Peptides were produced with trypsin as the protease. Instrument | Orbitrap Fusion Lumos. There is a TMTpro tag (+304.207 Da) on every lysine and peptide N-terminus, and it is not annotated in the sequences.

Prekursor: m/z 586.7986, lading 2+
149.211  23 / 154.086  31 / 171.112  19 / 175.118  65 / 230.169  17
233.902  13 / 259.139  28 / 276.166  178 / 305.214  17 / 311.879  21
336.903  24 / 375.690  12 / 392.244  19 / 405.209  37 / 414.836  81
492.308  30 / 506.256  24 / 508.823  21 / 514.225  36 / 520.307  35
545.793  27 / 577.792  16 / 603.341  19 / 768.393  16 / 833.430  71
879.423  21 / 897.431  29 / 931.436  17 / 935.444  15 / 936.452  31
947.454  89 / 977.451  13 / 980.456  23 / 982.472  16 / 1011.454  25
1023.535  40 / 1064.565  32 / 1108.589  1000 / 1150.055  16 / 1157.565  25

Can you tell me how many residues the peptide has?
The peptide is 7 residues long.

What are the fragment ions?
y1 +R = 175.118, y2 +T = 276.166, y3 +E = 405.209, y4 +T = 506.256, b1 +S = 392.244, b2 +Q = 520.307, b4 +M[Oxidation]T = 768.393, b5 +E = 897.431, y2-17 = 259.139, b3-64 = 603.341, b5-64 = 833.430, b5-18 = 879.423, b6-18 = 980.456, a2 = 492.308, parent-18^2+ = 577.792, intact tag = 305.214

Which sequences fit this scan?
SQM[Oxidation]TETR (0.99)

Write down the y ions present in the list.
y1, y2, y3 and y4.

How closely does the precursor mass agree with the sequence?
That is an error of -0.1 ppm, since the calculated m/z is 586.7987.

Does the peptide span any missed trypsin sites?
None present.

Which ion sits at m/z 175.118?
m/z: 175.118 | Ion: y1 | Description: the last residue (R), charge 1+